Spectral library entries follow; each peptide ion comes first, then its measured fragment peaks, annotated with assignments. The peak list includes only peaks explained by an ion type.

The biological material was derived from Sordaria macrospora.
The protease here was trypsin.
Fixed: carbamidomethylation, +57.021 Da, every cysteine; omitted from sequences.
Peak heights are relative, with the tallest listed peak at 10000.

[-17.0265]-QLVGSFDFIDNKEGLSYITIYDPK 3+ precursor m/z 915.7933
* m/z:197.1266 | y:153 | ann:a2
* m/z:215.1390 | y:456 | ann:internal IT
* m/z:223.1068 | y:521 | ann:internal SY-CO
* m/z:226.1545 | y:984 | ann:y2-H2O
* m/z:235.1056 | y:224 | ann:internal SF
* m/z:244.1652 | y:10000 | ann:y2
* m/z:251.1019 | y:430 | ann:internal SY
* m/z:263.1031 | y:664 | ann:internal FD
* m/z:296.1956 | y:891 | ann:a3
* m/z:324.1917 | y:1931 | ann:b3
* m/z:350.1327 | y:243 | ann:internal SFD
* m/z:359.1924 | y:736 | ann:y3
* m/z:378.2039 | y:199 | ann:internal YIT
* m/z:381.2108 | y:1155 | ann:b4
* m/z:407.1544 | y:1254 | ann:internal GSFD
* m/z:410.1699 | y:201 | ann:internal FDF
* m/z:440.2465 | y:152 | ann:a5
* m/z:450.2332 | y:2197 | ann:b5-H2O
* m/z:468.2440 | y:866 | ann:b5
* m/z:493.2287 | y:169 | ann:internal TIYD
* m/z:522.2557 | y:1465 | ann:y4
* m/z:597.3026 | y:550 | ann:b6-H2O
* m/z:635.3441 | y:1170 | ann:y5
* m/z:712.3242 | y:150 | ann:b7-H2O
* m/z:730.3422 | y:790 | ann:b7
* m/z:736.3888 | y:3970 | ann:y6
* m/z:849.4665 | y:2485 | ann:y7
* m/z:877.4099 | y:614 | ann:b8
* m/z:1008.5046 | y:209 | ann:y17++
* m/z:1012.5295 | y:1151 | ann:y8
* m/z:1099.5665 | y:2412 | ann:y9
* m/z:1269.6687 | y:592 | ann:y11
* m/z:1398.6912 | y:705 | ann:y12
* m/z:1533.7122 | y:311 | ann:b14
* m/z:1716.8057 | y:275 | ann:b16-NH3
* m/z:1755.8477 | y:510 | ann:y15
Match confidence: very high